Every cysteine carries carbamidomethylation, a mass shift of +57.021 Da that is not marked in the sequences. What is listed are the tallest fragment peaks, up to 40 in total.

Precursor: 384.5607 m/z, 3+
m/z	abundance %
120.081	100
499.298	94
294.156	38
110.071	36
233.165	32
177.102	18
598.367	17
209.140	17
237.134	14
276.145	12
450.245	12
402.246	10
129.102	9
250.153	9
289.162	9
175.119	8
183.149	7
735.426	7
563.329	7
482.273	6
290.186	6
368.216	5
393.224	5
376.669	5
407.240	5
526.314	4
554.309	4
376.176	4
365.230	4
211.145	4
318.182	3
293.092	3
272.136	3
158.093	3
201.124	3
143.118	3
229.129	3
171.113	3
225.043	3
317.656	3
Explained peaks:
175.119	y1
289.162	y3
402.246	y4
499.298	y5
250.153	y5^2
598.367	y6
735.426	y7
368.216	y7^2
318.182	b3
554.309	b5
158.093	y1-17
272.136	y3-17
482.273	y5-17
233.165	a2
290.186	a3
526.314	a5
143.118	internal-IG-28
171.113	internal-IG
183.149	internal-PL-28
209.140	internal-VH-28
211.145	internal-PL
237.134	internal-VH
294.156	internal-GVH
393.224	internal-GVHV
407.240	internal-IGVH
110.071	imm. H
120.081	imm. F
Best match: FIGVHVPLGGR, probability 0.99
Chemical formula: C54H86N16O12; Theoretical neutral mass: 1150.6611 Da; Error: -0.7 ppm; Explained intensity: 84%; Taxon: Bos taurus; Observed mass: 1150.660 Da; Cleavage: one end was not made by the enzyme; Order not shown by the fragments: F1-G3

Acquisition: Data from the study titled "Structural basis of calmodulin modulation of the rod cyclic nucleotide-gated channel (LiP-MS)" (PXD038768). The sample material stems from Bos taurus. Rod outer segments in LiP buffer, calmodulin titration, 5 min proteinase K or water, boiled, deoxycholate, TCEP/iodoacetamide, trypsin/Lys-C, C18 cleanup; Easy-nLC 1200 C18 120 min gradient, Orbitrap Exploris 480, 41-window DIA; pooled DDA for library. The sample: material: rod outer segment membranes. Protease for the digest: trypsin. Instrument: Orbitrap Exploris 480 (fragmentation by HCD).